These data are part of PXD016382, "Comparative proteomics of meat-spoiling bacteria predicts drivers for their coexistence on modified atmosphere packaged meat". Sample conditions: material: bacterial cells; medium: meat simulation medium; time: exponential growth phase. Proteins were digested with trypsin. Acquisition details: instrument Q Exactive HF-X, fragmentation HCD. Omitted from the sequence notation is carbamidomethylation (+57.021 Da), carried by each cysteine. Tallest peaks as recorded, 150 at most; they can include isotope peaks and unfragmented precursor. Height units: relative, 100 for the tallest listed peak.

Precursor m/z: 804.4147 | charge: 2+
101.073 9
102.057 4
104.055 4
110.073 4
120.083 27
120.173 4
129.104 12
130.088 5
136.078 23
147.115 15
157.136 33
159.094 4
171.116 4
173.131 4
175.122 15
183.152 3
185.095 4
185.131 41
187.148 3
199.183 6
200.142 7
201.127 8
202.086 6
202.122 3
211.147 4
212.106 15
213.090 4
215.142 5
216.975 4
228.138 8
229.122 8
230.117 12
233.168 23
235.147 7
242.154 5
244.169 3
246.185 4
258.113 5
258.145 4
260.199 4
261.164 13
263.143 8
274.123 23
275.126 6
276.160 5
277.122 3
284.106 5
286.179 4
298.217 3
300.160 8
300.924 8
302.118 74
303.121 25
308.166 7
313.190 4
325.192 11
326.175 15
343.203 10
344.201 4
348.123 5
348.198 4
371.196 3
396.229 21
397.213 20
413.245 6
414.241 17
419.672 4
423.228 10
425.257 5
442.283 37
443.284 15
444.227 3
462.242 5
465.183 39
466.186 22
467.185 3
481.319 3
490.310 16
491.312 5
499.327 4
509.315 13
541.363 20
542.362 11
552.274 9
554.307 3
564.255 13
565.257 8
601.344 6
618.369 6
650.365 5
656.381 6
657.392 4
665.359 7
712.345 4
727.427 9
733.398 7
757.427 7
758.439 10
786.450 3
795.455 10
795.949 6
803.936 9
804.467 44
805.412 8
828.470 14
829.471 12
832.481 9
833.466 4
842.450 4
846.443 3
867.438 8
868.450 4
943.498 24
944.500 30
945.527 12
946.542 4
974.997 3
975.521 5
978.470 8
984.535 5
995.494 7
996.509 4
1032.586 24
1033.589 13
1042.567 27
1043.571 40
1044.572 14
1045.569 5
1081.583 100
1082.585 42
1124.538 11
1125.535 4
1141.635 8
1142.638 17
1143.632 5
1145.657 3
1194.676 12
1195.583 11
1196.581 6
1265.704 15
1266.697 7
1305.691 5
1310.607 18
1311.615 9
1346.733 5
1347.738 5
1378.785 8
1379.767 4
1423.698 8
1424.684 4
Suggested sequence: ALLDAEQW[Oxidation]LEFEK - strong
Modifications: oxidation on W8
Elemental formula: C74H110N16O24
Calculated monoisotopic mass: 1606.7879 Da
Precursor error: +16.8 ppm
Matched intensity: 17%
Cleavages seen: 11 of 12
Organism: Brochothrix thermosphacta
Annotation: 147.115: y1 +K, 276.160: y2 +E, 423.228: y3 +F, 552.274: y4 +E, 665.359: y5 +L, 867.438: y6 +W[Oxidation], 995.494: y7 +Q, 1124.538: y8 +E, 1195.583: y9 +A, 1310.607: y10 +D, 1423.698: y11 +L, 712.345: y11^2, 185.131: b2 +AL, 298.217: b3 +L, 413.245: b4 +D, 129.104: y1-H2O, 130.088: y1-NH3, 258.145: y2-H2O, 978.470: y7-NH3, 157.136: a2, 101.073: imm. Q, 102.057: imm. E, 120.083: imm. F, 159.094: imm. W, 1125.535: y8 M+1, 1196.581: y9 M+1, 1311.615: y10 M+1